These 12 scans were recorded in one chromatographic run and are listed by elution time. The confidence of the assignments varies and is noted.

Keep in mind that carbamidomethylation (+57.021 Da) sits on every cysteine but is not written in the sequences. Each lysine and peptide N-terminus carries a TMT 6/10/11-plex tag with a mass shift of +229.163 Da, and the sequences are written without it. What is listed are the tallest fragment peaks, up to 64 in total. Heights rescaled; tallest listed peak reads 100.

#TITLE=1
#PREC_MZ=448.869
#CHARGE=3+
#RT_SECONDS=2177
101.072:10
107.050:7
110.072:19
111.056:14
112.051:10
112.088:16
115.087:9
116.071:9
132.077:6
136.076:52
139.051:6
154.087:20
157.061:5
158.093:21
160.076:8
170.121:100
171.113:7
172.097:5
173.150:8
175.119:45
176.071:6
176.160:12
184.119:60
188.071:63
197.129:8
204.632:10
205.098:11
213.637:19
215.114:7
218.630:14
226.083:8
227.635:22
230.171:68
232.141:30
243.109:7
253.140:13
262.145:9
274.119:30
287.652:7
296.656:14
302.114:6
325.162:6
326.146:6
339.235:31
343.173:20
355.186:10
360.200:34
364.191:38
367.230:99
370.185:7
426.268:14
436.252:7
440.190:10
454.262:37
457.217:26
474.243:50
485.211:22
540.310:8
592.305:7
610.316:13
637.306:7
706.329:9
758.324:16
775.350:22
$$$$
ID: HSS[+79.9663]SYNQGR
How sure: 55%
Other contenders: HSSS[+79.9663]YNQGR (40%); HS[+79.9663]SSYNQGR (5%)
Too few site-determining ions to place the modification firmly.
Species: Mus musculus | Precursor neutral mass: 1343.585 Da
What each peak is, assuming the first: 101.07 is imm Q, 110.07 is imm H, 112.09 is imm R-NH3, 136.08 is imm Y, 158.09 is y1-NH3+, 175.12 is y1+, 184.12 is b1++, 215.11 is y2-NH3+, 218.63 is b2-H2O++, 227.64 is b2++, 230.17 is intact tag, 232.14 is y2+, 243.11 is int(NQ), 262.15 is b3-H3PO4++, 339.24 is a1+, 343.17 is y3-NH3+, 360.20 is y3+, 367.23 is b1+, 426.27 is a2+, 436.25 is b2-H2O+, 454.26 is b2+, 457.22 is y4-NH3+, 474.24 is y4+, 610.32 is b4-H3PO4+, 637.31 is y5+, 706.33 is y6-H2O+

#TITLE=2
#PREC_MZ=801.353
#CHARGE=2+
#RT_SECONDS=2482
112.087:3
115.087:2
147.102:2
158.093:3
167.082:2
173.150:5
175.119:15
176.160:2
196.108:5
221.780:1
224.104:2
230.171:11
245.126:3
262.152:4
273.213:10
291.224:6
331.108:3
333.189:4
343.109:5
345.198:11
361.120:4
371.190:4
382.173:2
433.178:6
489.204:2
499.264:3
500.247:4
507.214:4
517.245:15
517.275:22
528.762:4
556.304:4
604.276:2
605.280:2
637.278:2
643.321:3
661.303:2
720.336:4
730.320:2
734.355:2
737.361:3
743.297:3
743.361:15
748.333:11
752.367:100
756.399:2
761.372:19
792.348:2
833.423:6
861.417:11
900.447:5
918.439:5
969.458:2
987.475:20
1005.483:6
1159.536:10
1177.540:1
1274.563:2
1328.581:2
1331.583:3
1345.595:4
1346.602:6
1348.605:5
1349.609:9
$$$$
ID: DGDSGSLGS[+79.9663]PSASR
How sure: 98%
Elemental formula: C57[13C]4H102N18[15N]O29P | Explained intensity: 59% | Species: Mus musculus | Precursor neutral mass: 1600.691 Da
What each peak is: 112.09 is imm R-NH3, 158.09 is y1-NH3+, 175.12 is y1+, 230.17 is intact tag, 245.13 is y2-NH3+, 262.15 is y2+, 333.19 is y3+, 345.20 is b1+, 499.26 is y5-H2O+, 500.25 is y5-NH3+, 517.25 is b3+, 517.28 is y5+, 604.28 is b4+, 643.32 is y7-H3PO4+, 661.30 is b5+, 720.34 is a6+, 730.32 is b6-H2O+, 748.33 is b6+, 752.37 is precursor-H3PO4++, 756.40 is y8-H3PO4+, 792.35 is precursor-H2O++, 833.42 is a7+, 861.42 is b7+, 918.44 is b8+, 1159.54 is y13-H3PO4+

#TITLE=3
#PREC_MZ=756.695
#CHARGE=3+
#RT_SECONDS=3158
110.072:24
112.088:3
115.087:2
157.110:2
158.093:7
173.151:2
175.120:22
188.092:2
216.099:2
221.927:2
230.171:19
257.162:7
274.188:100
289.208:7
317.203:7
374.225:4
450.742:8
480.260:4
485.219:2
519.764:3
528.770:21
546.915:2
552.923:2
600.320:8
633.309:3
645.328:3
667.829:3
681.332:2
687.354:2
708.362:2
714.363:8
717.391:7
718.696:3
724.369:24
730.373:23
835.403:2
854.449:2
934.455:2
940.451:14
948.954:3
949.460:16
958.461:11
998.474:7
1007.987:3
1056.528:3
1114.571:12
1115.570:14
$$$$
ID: SGPESGRSS[+79.9663]PYHSQLDVR
How sure: 90%
Other contenders: SGPESGRS[+79.9663]SPYHSQLDVR (5%)
Too few site-determining ions to place the modification firmly.
Elemental formula: C89[13C]4H148N28[15N]O35P | Explained intensity: 66% | Species: Mus musculus | Precursor neutral mass: 2267.063 Da
What each peak is, assuming the first: 110.07 is imm H, 112.09 is imm R-NH3, 157.11 is y1-H2O+, 158.09 is y1-NH3+, 175.12 is y1+, 216.10 is int(SQ), 230.17 is intact tag, 257.16 is y2-NH3+, 274.19 is y2+, 289.21 is a1+, 317.20 is b1+, 374.23 is b2+, 450.74 is b7++, 485.22 is int(PYHS), 528.77 is b9-H3PO4++, 600.32 is b4+, 687.35 is b5+, 717.39 is y6+, 854.45 is y7+, 948.95 is b16-H3PO4++, 1056.53 is b9-H3PO4+, 1114.57 is y9+, 1115.57 is y9+ isotope

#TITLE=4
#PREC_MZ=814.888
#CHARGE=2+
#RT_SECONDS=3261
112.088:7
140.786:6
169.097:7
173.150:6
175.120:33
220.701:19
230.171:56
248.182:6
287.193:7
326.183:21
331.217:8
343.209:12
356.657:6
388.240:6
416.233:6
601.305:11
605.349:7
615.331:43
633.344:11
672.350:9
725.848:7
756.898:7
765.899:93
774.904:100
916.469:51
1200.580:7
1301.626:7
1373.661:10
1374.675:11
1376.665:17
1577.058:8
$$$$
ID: TGTGS[+79.9663]PFAGNSPAR
How sure: 95%
Other contenders: TGT[+79.9663]GSPFAGNSPAR (5%)
Too few site-determining ions to place the modification firmly.
Elemental formula: C63[13C]4H107N19[15N]O25P | Explained intensity: 60% | Species: Mus musculus | Precursor neutral mass: 1627.761 Da
What each peak is, assuming the first: 112.09 is imm R-NH3, 169.10 is int(PA), 175.12 is y1+, 230.17 is intact tag, 326.18 is y3-NH3+, 331.22 is b1+, 343.21 is y3+, 388.24 is b2+, 601.31 is y6+, 615.33 is b5-H3PO4+, 672.35 is y7+, 765.90 is precursor-H3PO4++, 916.47 is y9+, 1200.58 is y13-H3PO4+

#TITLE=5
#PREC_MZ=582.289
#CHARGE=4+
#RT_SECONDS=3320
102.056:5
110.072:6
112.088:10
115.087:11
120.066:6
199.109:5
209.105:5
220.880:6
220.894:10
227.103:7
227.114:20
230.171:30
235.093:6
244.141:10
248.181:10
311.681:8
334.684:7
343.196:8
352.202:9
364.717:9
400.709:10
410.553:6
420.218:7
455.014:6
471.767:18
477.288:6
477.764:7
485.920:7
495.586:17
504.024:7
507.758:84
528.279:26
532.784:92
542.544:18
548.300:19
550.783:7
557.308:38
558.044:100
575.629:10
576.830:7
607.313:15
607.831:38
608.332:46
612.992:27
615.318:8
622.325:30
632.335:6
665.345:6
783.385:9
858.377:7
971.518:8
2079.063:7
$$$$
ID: T[+79.9663]ESRDVDSRPEIQRLDT
How sure: 75%
Other contenders: TES[+79.9663]RDVDSRPEIQRLDT (20%)
Too few site-determining ions to place the modification firmly.
Species: Mus musculus | Precursor neutral mass: 2325.127 Da
What each peak is, assuming the first: 102.06 is y1-H2O+, 112.09 is imm R-NH3, 120.07 is y1+, 230.17 is intact tag, 235.09 is y2+, 343.20 is b4-H3PO4++, 400.71 is b5-H3PO4++, 507.76 is b7-H3PO4++, 607.83 is y10++, 608.33 is y10++ isotope, 615.32 is y5-NH3+, 632.34 is y5+, 665.35 is y11++, 971.52 is y8+

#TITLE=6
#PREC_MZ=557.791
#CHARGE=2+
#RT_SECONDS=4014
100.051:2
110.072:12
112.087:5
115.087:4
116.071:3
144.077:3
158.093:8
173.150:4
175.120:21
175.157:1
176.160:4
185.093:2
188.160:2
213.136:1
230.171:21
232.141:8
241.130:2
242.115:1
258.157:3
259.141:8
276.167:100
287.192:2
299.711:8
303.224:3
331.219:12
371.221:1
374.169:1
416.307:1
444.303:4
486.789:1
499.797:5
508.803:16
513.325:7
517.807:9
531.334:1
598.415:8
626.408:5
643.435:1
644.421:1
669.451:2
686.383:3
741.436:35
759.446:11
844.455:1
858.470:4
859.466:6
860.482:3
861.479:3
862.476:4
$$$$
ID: TLS[+79.9663]LDTR
How sure: 99%
Elemental formula: C41[13C]4H81N11[15N]O18P | Explained intensity: 67% | Species: Mus musculus | Precursor neutral mass: 1113.567 Da
What each peak is: 112.09 is imm R-NH3, 158.09 is y1-NH3+, 175.12 is y1+, 230.17 is intact tag, 258.16 is y2-H2O+, 259.14 is y2-NH3+, 276.17 is y2+, 303.22 is a1+, 331.22 is b1+, 374.17 is y3-NH3+, 416.31 is a2+, 444.30 is b2+, 508.80 is precursor-H3PO4++, 513.33 is b3-H3PO4+, 626.41 is b4-H3PO4+, 686.38 is y6-H3PO4+, 741.44 is b5-H3PO4+

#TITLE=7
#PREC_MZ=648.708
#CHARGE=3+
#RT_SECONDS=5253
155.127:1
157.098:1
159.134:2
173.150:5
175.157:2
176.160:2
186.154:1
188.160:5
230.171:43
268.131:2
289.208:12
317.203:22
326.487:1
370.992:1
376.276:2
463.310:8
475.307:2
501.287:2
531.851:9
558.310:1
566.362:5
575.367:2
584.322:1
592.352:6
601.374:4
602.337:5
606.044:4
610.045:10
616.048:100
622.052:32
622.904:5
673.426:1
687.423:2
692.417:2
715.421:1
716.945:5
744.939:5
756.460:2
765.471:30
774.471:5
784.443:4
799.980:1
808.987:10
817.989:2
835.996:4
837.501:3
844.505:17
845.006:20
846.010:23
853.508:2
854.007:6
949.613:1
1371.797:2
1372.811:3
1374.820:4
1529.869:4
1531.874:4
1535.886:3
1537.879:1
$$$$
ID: SPSTIS[+79.9663]LKESK
How sure: 99%
Elemental formula: C74[13C]12H150N16[15N]3O28P | Explained intensity: 58% | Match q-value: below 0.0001 | Species: Mus musculus | Precursor neutral mass: 1943.102 Da
What each peak is: 230.17 is intact tag, 289.21 is a1+, 317.20 is b1+, 376.28 is y1+, 463.31 is y2+, 475.31 is y4++, 501.29 is b3+, 531.85 is y5++, 566.36 is y6-H3PO4++, 584.32 is b4-H2O+, 592.35 is y3+, 602.34 is b4+, 616.05 is precursor-H3PO4+++, 622.90 is y7-H3PO4++, 673.43 is y8-H3PO4++, 687.42 is a5+, 692.42 is b9-H3PO4++, 715.42 is b5+, 716.95 is y9-H3PO4++, 765.47 is y10-H3PO4++, 784.44 is b6-H3PO4+, 949.61 is y4+

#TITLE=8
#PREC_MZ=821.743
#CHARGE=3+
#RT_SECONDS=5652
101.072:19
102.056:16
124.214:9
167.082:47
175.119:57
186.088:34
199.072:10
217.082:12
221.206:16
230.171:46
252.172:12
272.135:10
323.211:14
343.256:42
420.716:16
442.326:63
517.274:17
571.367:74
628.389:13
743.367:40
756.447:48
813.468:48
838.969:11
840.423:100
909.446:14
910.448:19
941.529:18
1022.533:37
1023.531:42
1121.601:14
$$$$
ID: IVEGQGQSSEVIS[+79.9663]PPEEVNR
How sure: 99%
Elemental formula: C98[13C]4H169N27[15N]O40P | Explained intensity: 86% | Species: Mus musculus | Precursor neutral mass: 2462.207 Da
What each peak is: 101.07 is imm Q, 102.06 is imm E, 175.12 is y1+, 186.09 is int(GQ), 199.07 is int(SE-H2O), 217.08 is int(SE), 230.17 is intact tag, 272.14 is y2-NH3+, 343.26 is b1+, 420.72 is y7++, 442.33 is b2+, 517.27 is y4+, 571.37 is b3+, 628.39 is b4+, 743.37 is y6+, 756.45 is b5+, 813.47 is b6+, 840.42 is y7+, 909.45 is y8-H3PO4+, 941.53 is b7+, 1022.53 is y9-H3PO4+, 1023.53 is y9-H3PO4+ isotope, 1121.60 is y10-H3PO4+

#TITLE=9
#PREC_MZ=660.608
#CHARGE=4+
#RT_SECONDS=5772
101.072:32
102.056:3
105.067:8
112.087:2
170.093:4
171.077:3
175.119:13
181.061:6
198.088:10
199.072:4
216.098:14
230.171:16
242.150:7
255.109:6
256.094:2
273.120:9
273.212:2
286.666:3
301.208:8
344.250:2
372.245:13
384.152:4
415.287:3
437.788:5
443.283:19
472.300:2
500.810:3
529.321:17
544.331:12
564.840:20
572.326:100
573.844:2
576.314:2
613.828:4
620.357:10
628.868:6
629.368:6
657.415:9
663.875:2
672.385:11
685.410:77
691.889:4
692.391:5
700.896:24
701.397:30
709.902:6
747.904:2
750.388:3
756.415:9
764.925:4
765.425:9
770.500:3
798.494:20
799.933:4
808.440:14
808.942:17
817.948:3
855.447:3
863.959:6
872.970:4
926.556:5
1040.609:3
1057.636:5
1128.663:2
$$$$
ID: AAAELLQSQGSQAGGS[+79.9663]QTLKR
How sure: 85%
Other contenders: AAAELLQSQGSQAGGSQT[+79.9663]LKR (15%)
Too few site-determining ions to place the modification firmly.
Elemental formula: C102[13C]8H190N31[15N]2O39P | Explained intensity: 83% | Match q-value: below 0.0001 | Species: Mus musculus | Precursor neutral mass: 2638.403 Da
What each peak is, assuming the first: 101.07 is imm Q, 102.06 is imm E, 112.09 is imm R-NH3, 175.12 is y1+, 198.09 is int(QS-H2O), 216.10 is int(QS), 230.17 is intact tag, 242.15 is int(LQ), 255.11 is int(SQG-H2O), 273.12 is int(SQG), 273.21 is a1+, 301.21 is b1+, 344.25 is a2+, 372.25 is b2+, 415.29 is a3+, 437.79 is y5++, 443.28 is b3+, 472.30 is y6-H3PO4++, 500.81 is y7-H3PO4++, 529.32 is y8-H3PO4++, 544.33 is a4+, 564.84 is y9-H3PO4++, 572.33 is b4+, 613.83 is y9++, 628.87 is y10-H3PO4++, 629.37 is y10-H3PO4++ isotope, 657.42 is a5+, 672.39 is y11-H3PO4++, 685.41 is b5+, 700.90 is y12-H3PO4++, 701.40 is y12-H3PO4++ isotope, 764.93 is y13-H3PO4++, 770.50 is a6+, 798.49 is b6+, 808.44 is y14-H3PO4++, 808.94 is y14-H3PO4++ isotope, 926.56 is b7+, 1057.64 is y8-H3PO4+, 1128.66 is y9-H3PO4+

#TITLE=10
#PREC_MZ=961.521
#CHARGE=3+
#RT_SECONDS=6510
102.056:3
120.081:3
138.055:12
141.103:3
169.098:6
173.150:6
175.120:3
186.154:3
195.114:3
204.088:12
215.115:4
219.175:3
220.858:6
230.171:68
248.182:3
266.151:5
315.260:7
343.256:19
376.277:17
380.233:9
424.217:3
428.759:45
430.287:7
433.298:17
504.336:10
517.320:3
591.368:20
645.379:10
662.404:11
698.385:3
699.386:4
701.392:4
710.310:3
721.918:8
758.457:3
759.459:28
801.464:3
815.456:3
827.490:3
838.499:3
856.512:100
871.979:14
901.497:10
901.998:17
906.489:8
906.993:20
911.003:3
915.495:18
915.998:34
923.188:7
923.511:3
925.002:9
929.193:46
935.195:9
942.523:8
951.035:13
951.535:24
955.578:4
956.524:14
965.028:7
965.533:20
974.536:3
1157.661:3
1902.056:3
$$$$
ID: LSSQLS[+79.9663]EEKWNSVPPASAGK
How sure: 90%
Other contenders: LSSQLSEEKWNS[+79.9663]VPPASAGK (10%)
Too few site-determining ions to place the modification firmly.
Elemental formula: C116[13C]12H208N28[15N]3O41P | Explained intensity: 65% | Species: Mus musculus | Precursor neutral mass: 2881.541 Da
What each peak is, assuming the first: 102.06 is imm E, 141.10 is int(PA-CO), 169.10 is int(PA), 195.11 is int(PP), 230.17 is intact tag, 266.15 is int(PPA), 315.26 is a1+, 343.26 is b1+, 376.28 is y1+, 380.23 is y6++, 424.22 is int(PPASA), 428.76 is y7++, 430.29 is b2+, 433.30 is y2+, 504.34 is y3+, 517.32 is b3+, 591.37 is y4+, 645.38 is b4+, 662.40 is y5+, 721.92 is b9-H3PO4++, 758.46 is b5+, 759.46 is y6+, 827.49 is b6-H3PO4+, 838.50 is y7-H2O+, 856.51 is y7+, 871.98 is b11-H3PO4++, 915.50 is b12-H3PO4++, 916.00 is b12-H3PO4++ isotope, 955.58 is y8+, 956.52 is b7-H3PO4+, 965.03 is b13-H3PO4++

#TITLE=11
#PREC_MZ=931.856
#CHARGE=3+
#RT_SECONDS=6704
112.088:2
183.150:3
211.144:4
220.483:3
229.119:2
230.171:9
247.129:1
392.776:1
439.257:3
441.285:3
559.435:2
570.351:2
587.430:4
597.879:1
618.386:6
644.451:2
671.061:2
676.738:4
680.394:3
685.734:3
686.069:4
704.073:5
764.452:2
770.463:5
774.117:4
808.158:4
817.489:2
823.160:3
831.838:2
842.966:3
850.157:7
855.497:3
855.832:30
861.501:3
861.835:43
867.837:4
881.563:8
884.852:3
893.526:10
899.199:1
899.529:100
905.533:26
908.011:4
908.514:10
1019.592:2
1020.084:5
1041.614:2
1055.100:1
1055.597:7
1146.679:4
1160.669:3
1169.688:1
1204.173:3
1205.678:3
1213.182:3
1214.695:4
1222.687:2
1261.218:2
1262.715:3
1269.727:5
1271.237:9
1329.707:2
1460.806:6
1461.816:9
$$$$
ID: KGPAS[+79.9663]PTRPAAPRPTEAPLLDL
How sure: 90%
Elemental formula: C116[13C]8H208N31[15N]2O37P | Explained intensity: 15% | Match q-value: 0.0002 | Species: Mus musculus | Precursor neutral mass: 2792.546 Da
What each peak is: 112.09 is imm R-NH3, 229.12 is y2-H2O+, 230.17 is intact tag, 247.13 is y2+, 441.29 is b5-H3PO4++, 559.44 is a1+, 570.35 is y5+, 587.43 is b1+, 618.39 is b8-H3PO4++, 644.45 is b2+, 881.56 is b5-H3PO4+, 899.20 is precursor-H3PO4+++, 908.01 is y17++, 1460.81 is y14+, 1461.82 is y14+ isotope

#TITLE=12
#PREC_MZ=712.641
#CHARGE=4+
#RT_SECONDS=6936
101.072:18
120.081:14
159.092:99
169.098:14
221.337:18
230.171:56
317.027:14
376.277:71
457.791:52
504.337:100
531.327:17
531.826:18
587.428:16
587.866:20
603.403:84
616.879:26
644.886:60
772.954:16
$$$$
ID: KPTEFIGGVSSTTQS[+79.9663]WVQK
How sure: 35%
Other contenders: KPTEFIGGVSS[+79.9663]TTQSWVQK (15%); KPTEFIGGVSSTT[+79.9663]QSWVQK (15%); KPTEFIGGVS[+79.9663]STTQSWVQK (10%); something unlisted (25%)
Too few site-determining ions to place the modification firmly.
Precursor neutral mass: 2846.535 Da
What each peak is, assuming the first: 101.07 is imm Q, 120.08 is imm F, 159.09 is imm W, 230.17 is intact tag, 376.28 is y1+, 457.79 is b4++, 504.34 is y2+, 531.33 is b5++, 531.83 is b5++ isotope, 587.43 is b1+, 587.87 is b6++, 603.40 is y3+, 644.89 is b8++

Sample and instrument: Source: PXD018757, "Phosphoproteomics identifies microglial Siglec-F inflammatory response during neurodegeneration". The sample analysed here came from Mus musculus. Sample details: method: TMT labelled, phosphopeptide enrichment, LC-MS/MS. Proteolysis: trypsin. Precursors were fragmented using HCD.